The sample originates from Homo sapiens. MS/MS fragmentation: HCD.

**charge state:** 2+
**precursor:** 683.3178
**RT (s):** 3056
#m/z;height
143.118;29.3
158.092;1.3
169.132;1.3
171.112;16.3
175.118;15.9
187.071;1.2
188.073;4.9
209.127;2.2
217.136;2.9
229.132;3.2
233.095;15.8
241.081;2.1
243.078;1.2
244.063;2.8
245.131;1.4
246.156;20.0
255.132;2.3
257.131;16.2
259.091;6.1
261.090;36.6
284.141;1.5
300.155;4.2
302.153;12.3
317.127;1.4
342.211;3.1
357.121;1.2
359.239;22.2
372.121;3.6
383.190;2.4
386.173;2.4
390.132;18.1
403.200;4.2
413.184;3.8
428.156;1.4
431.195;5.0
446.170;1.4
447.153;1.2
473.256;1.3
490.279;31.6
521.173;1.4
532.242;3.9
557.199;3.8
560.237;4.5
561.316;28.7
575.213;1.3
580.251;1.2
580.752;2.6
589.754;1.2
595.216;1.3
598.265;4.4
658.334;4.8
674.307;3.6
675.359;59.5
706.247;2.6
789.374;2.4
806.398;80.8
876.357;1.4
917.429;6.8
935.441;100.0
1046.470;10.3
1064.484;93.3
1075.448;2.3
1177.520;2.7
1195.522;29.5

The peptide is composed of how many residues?
It contains 12 residues.

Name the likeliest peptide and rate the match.
GLMEEMNAMLAR
Reliability: very high, 99%

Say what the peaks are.
m/z 143.12: a2
m/z 158.09: y1-NH3
m/z 171.11: b2
m/z 175.12: y1
m/z 217.14: internal-LM-CO
m/z 229.13: y2-NH3
m/z 233.10: internal-ME-CO
m/z 241.08: internal-EE-H2O
m/z 243.08: internal-ME-H2O
m/z 245.13: internal-LM
m/z 246.16: y2
m/z 259.09: internal-EE
m/z 261.09: internal-ME
m/z 284.14: b3-H2O
m/z 302.15: b3
m/z 317.13: internal-MNA
m/z 342.21: y3-NH3
m/z 359.24: y3
m/z 372.12: internal-MEE-H2O
m/z 390.13: internal-MEE
m/z 403.20: a4
m/z 413.18: b4-H2O
m/z 431.20: b4
m/z 446.17: internal-EMNA
m/z 473.26: y4-NH3
m/z 490.28: y4
m/z 521.17: internal-MEEM
m/z 532.24: a5
m/z 560.24: b5
m/z 561.32: y5
m/z 589.75: y10-NH3++
m/z 598.27: y10++
m/z 658.33: y6-NH3
m/z 674.31: precursor-H2O++
m/z 675.36: y6
m/z 789.37: y7-NH3
m/z 806.40: y7
m/z 876.36: b8
m/z 917.43: y8-H2O
m/z 935.44: y8
m/z 1046.47: y9-H2O
m/z 1064.48: y9
m/z 1177.52: y10-H2O
m/z 1195.52: y10

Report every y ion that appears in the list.
y1, y2, y3, y4, y5, y6, y7, y8, y9 and y10.

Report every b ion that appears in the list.
b2, b3, b4, b5 and b8.